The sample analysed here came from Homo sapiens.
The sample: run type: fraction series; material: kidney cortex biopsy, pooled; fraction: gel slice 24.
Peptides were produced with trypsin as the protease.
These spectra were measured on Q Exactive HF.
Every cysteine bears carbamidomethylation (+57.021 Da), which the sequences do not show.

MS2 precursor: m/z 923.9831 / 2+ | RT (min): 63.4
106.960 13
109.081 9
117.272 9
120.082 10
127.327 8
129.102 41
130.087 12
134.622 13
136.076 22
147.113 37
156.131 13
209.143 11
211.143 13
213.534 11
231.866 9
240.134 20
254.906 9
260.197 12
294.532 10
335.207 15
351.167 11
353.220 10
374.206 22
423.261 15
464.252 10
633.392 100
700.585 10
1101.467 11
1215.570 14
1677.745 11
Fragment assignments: 147.113: y1, 260.197: y2, 423.261: y3, 633.392: y5, 240.134: b2, 353.220: b3, 1101.467: b9, 129.102: y1-H2O, 130.087: y1-NH3, 335.207: b3-H2O, 211.143: IP internal, 374.206: PLY internal, 120.082: imm(F), 136.076: imm(Y)
Rank 1: [Gln->pyro-Glu]-QKLFQEDNDIPLYLK (confidence 99%)
Mods: cyclisation to pyroglutamate on the N-terminus; Calculated monoisotopic mass: 1845.9513 Da; Mass error: +0.2 ppm; Matched intensity: 67%; From protein: Cytochrome c oxidase subunit 7A1, mitochondrial (COX7A1, P24310); Residues: 30-44; Organism: Homo sapiens